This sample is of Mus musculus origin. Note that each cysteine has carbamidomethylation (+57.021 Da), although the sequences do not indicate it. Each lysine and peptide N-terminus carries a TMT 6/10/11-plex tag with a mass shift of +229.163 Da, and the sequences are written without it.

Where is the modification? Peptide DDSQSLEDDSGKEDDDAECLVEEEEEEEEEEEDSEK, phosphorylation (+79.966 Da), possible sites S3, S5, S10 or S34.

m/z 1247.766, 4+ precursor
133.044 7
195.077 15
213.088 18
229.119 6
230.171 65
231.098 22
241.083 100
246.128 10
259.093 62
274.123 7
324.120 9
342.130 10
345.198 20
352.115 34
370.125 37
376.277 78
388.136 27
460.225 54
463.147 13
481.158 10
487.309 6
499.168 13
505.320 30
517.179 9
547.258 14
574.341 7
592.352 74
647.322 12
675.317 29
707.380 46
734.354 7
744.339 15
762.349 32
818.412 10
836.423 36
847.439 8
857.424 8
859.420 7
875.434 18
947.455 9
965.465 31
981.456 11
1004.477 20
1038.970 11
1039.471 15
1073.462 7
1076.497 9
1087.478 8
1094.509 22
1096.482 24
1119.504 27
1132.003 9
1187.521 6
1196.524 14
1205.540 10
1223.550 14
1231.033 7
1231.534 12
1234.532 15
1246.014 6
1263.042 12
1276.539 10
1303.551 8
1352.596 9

The ions b5 at 762.349, b7 at 1004.477 and b8 at 1119.504 fit S10 and not S5. The modification must be on S10, not on S3, to fit b4 at 675.317, b5 at 762.349 and b8 at 1119.504. Judged by y3 at 592.352, y4 at 707.380 and y5 at 836.423, the fit is to S10 and not to S34. S10 is the modified position, so the peptide reads DDSQSLEDDS(+79.97)GKEDDDAECLVEEEEEEEEEEEDSEK.

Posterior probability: 99%
Ion assignments: imm C(cam) at 133.044; int VE at 229.119; intact tag at 230.171; int EE-CO at 231.098; int EE-H2O at 241.083; int CL-CO at 246.128; int EE at 259.093; int CL at 274.123; b1 at 345.198; int EEE-H2O at 370.125; y1 at 376.277; int EEE at 388.136; b2 at 460.225; y2-H2O at 487.309; y2 at 505.320; int EEEE at 517.179; b3 at 547.258; y3-H2O at 574.341; y3 at 592.352; a4 at 647.322; b4 at 675.317; y4 at 707.380; a5 at 734.354; b5-H2O at 744.339; b5 at 762.349; y5-H2O at 818.412; y5 at 836.423; a6 at 847.439; b6-H2O at 857.424; b12-H3PO4(2+) at 859.420; b6 at 875.434; y6-H2O at 947.455; y6 at 965.465; b14-H3PO4(2+) at 981.456; b7 at 1004.477; b15-H3PO4(2+) at 1038.970; b15-H3PO4(2+) 13C at 1039.471; y7-H2O at 1076.497; y7 at 1094.509; b16-H3PO4(2+) at 1096.482; b8 at 1119.504; b17-H3PO4(2+) at 1132.003; y8-H2O at 1205.540; y8 at 1223.550; b9 at 1234.532; b19-H3PO4(2+) at 1276.539; b10-H3PO4 at 1303.551; y9 at 1352.596